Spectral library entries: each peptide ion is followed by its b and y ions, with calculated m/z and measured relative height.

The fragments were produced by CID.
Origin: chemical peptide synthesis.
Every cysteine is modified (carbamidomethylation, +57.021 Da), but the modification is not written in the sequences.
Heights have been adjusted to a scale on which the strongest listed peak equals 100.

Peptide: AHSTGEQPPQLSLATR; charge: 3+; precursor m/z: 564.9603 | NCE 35
175.119;1% y1
199.095;1% b4++
209.103;1% b2
230.648;1% y4++
274.164;1% y5++
276.167;2% y2
292.127;1% b6++
296.135;1% b3
330.706;1% y6++
347.204;7% y3
356.156;4% b7++
394.735;1% y7++
397.183;1% b4
404.683;6% b8++
443.261;1% y8++
453.209;1% b9++
454.204;1% b5
460.288;4% y4
491.788;100% y9++
517.239;6% b10++
547.320;13% y5
555.817;2% y10++
573.781;6% b11++
583.247;3% b6
617.297;5% b12++
648.849;1% y12++
660.404;7% y6
673.839;5% b13++
699.373;1% y13++
709.357;4% b14++
711.306;44% b7
742.889;1% y14++
759.881;2% b15++
788.462;1% y7
808.358;1% b8
811.418;1% y15++
885.515;9% y8
905.411;1% b9
982.568;5% y9
1033.470;1% b10
1146.554;1% b11

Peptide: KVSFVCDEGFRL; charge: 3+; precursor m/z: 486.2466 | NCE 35
158.105;1% b3++
218.139;1% y3++
228.171;8% b2
246.650;3% y4++
281.173;9% b5++
288.203;18% y2
311.171;5% y5++
315.203;11% b3
361.189;47% b6++
368.685;25% y6++
418.702;29% b7++
435.271;23% y3
448.700;72% y7++
462.271;26% b4
492.293;100% y4
498.234;10% y8++
511.734;15% b9++
561.340;83% b5
571.769;12% y9++
585.268;8% b10++
615.285;14% y10++
621.336;23% y5
663.319;50% b11++
721.370;25% b6
736.362;45% y6
836.397;10% b7
896.393;4% y7
965.440;1% b8
1022.461;1% b9

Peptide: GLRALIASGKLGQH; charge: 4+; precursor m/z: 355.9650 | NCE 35
156.077;8% y1
164.111;1% b3++
171.082;1% y3++
171.113;1% b2
213.791;1% y6+++
227.624;2% y4++
256.171;17% b5++
266.480;24% y8+++
284.135;1% y2
291.672;3% y5++
304.175;21% y9+++
312.713;44% b6++
320.182;9% y6++
323.206;1% b10+++
327.214;4% b3
341.157;4% y3
348.232;10% b7++
360.901;1% b11+++
363.698;27% y7++
379.908;1% b12+++
391.748;3% b8++
398.251;4% b4
399.217;100% y8++
417.582;10% y12+++
420.259;5% b9++
422.594;4% b13+++
454.241;1% y4
455.277;1% y13+++
455.759;36% y9++
484.306;1% b10++
511.335;19% b5
512.301;5% y10++
547.819;1% y11++
569.359;1% b12++
582.336;4% y5
624.419;7% b6
633.388;1% b13++
639.357;1% y6
695.456;1% b7
726.389;1% y7

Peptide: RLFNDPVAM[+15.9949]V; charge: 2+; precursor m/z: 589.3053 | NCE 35
265.122;23% y2
270.192;2% b2
336.159;26% y3
372.195;1% b6++
417.261;4% b3
435.227;1% y4
457.248;11% b8++
530.766;100% b9++
531.304;50% b4
532.280;21% y5
646.331;18% b5
647.307;9% y6
743.383;1% b6
761.350;4% y7
842.452;50% b7
908.418;2% y8
913.489;47% b8
1021.502;1% y9
1060.524;3% b9

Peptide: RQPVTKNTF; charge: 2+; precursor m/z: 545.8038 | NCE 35
166.086;3% y1
241.148;1% b4++
255.140;1% y4++
267.134;15% y2
285.167;33% b2
355.198;18% y6++
355.719;18% b6++
381.177;9% y3
382.220;5% b3
403.724;26% y7++
412.741;42% b7++
463.264;57% b8++
467.753;2% y8++
481.288;66% b4
509.272;15% y4
582.336;53% b5
610.320;19% y5
709.388;2% y6
710.431;100% b6
806.441;19% y7
824.474;23% b7
925.521;1% b8
934.499;1% y8

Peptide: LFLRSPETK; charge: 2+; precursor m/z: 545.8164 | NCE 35
248.160;36% y2
261.160;5% b2
265.676;1% b4++
281.148;1% y5++
309.192;1% b5++
359.198;2% y6++
374.244;1% b3
377.203;1% y3
415.740;6% y7++
422.240;2% b7++
472.764;3% b8++
474.256;4% y4
489.274;11% y8++
530.345;9% b4
561.288;4% y5
617.377;4% b5
714.430;1% b6
717.389;5% y6
830.473;13% y7
843.472;100% b7
944.520;19% b8
977.541;2% y8

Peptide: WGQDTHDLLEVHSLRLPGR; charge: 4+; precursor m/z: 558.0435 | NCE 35
165.100;1% y3++
175.119;1% y1
200.131;1% y5+++
244.108;2% b2
312.523;8% y8+++
329.193;2% y3
345.545;12% y9+++
356.235;2% y6++
363.154;1% b6++
372.167;2% b3
388.560;6% y10+++
399.751;14% y7++
420.667;1% b7++
426.254;14% y11+++
442.277;1% y4
463.949;16% y12+++
468.280;23% y8++
477.209;2% b8++
487.194;10% b4
502.291;4% y13+++
506.904;1% b13+++
517.815;35% y9++
533.751;4% b9++
544.599;2% b14+++
582.336;100% y10++
588.241;1% b5
596.632;1% b15+++
598.273;2% b10++
598.378;2% y5
634.327;1% b16+++
638.878;16% y11++
662.689;19% y17+++
666.678;2% b17+++
695.420;9% y12++
711.462;1% y6
725.300;1% b6
752.933;13% y13++
798.494;1% y7
816.394;1% b14++
821.463;1% y14++
840.327;1% b7
929.500;1% y16++
953.411;1% b8
1034.622;1% y9
1066.495;1% b9
1163.664;1% y10
1195.538;1% b10
1276.748;1% y11
1294.606;1% b11

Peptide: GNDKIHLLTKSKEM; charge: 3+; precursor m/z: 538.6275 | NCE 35
172.072;5% b2
208.100;1% b4++
279.101;15% y2
287.099;5% b3
333.172;24% b6++
362.189;11% y6++
389.714;56% b7++
407.196;28% y3
418.731;26% y7++
446.256;50% b8++
475.273;51% y8++
494.228;93% y4
496.780;13% b9++
528.278;8% b5
543.802;13% y9++
560.827;10% b10++
600.344;34% y10++
604.343;11% b11++
622.323;23% y5
664.392;32% y11++
665.337;51% b6
668.391;43% b12++
721.905;65% y12++
723.371;100% y6
732.912;49% b13++
778.421;23% b7
836.455;47% y7
891.505;11% b8
949.539;13% y8
992.552;5% b9
1086.598;1% y9
1120.647;2% b10
1207.679;1% b11

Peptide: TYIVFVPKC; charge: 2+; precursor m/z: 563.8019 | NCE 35
179.048;3% y1
265.118;45% b2
307.143;2% y2
375.204;9% y6++
378.202;44% b3
404.196;67% y3
431.746;16% y7++
474.781;1% b8++
477.271;39% b4
503.265;40% y4
513.278;2% y8++
624.339;18% b5
650.333;100% y5
723.408;40% b6
749.401;59% y6
820.460;1% b7
862.486;55% y7
948.555;3% b8

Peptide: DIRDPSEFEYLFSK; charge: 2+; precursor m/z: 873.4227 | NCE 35
381.213;4% y3
385.219;4% b3
467.239;1% y7++
494.297;3% y4
500.246;8% b4
531.761;1% y8++
545.246;1% b9++
597.299;1% b5
626.778;3% b10++
657.361;6% y5
681.317;1% y11++
683.320;2% b11++
684.331;1% b6
756.854;1% b12++
759.367;4% y12++
786.403;2% y6
800.370;1% b13++
813.374;4% b7
815.909;100% y13++
933.472;4% y7
960.442;2% b8
1062.514;1% y8
1089.485;9% b9
1149.546;1% y9
1246.599;15% y10
1252.548;7% b10
1361.626;2% y11
1365.632;9% b11
1512.701;6% b12
1517.727;1% y12
1599.733;2% b13